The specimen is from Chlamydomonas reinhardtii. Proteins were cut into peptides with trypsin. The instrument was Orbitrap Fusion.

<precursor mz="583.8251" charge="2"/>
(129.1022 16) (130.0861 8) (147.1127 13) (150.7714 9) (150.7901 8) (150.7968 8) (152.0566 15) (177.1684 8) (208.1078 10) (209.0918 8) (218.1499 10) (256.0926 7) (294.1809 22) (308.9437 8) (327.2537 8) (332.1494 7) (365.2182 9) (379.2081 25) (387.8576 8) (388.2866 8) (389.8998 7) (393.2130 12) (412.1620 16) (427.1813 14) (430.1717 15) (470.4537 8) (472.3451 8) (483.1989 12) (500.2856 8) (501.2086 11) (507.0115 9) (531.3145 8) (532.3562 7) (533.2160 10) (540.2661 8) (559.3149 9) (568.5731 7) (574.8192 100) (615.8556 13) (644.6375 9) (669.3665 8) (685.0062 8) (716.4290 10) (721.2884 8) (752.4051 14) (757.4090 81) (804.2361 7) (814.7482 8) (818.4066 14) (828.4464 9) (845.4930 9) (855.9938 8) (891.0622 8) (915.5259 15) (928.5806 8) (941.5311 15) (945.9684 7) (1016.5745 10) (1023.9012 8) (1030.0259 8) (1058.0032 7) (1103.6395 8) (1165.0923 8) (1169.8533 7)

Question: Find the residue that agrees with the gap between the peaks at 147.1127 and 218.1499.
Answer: The distance between the peaks is 71.0372, which fits the residue mass of alanine (A), 71.0371.

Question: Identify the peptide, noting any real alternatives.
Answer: QPLAPEAEIAK
ID confidence: very high, 99%
Other contenders: n/a

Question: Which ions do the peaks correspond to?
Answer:
129.1022,y1-18
130.0861,y1-17
147.1127,y1
208.1078,b2-18
209.0918,b2-17
218.1499,y2
379.2081,y7^2+
393.2130,b4-17
427.1813,internal PEAE
531.3145,y5
540.2661,internal PEAEI
574.8192,precursor-18^2+
757.4090,y7
818.4066,b8-18
828.4464,y8
941.5311,y9

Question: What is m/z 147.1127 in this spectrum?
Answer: m/z: 147.1127 | Ion: y1 | Description: the last residue (K), charge 1+

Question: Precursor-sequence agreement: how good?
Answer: Computed m/z 583.8244, giving +1.2 ppm error.

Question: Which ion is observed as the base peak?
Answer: m/z 574.8192 is due to precursor-18^2+, that is, the whole peptide after loss of water.